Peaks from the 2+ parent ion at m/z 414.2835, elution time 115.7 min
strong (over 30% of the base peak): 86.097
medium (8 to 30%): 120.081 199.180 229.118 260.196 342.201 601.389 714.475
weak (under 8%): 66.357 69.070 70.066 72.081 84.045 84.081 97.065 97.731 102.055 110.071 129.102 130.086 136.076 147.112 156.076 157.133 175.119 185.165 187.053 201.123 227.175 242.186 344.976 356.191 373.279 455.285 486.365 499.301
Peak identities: y1 +K at 147.11, y2 +L at 260.20, y3 +L at 373.28, y4 +I at 486.37, y5 +D at 601.39, y6 +L at 714.48, b2 +IL at 227.18, b3 +D at 342.20, b4 +I at 455.29, y1-H2O at 129.10, y1-NH3 at 130.09, y2-H2O at 242.19, a2 at 199.18, int(LD-CO) at 201.12, int(LD) at 229.12, immonium K-NH3 at 84.08, immonium L/I at 86.10
Potential peptides:
  ILDILLK (prob. 0.60)
  LLDILLK (prob. 0.25)
  LIDLLIK (prob. 0.15)
The I/L forms fit the peaks equally well.
Neutral mass: 826.552 Da

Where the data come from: Source species: Mus musculus. Sample details: material: whole brain; genotype: wild type (Grb2 fl/fl control). The proteins were cleaved with trypsin. Which instrument and fragmentation? Q Exactive Plus and HCD.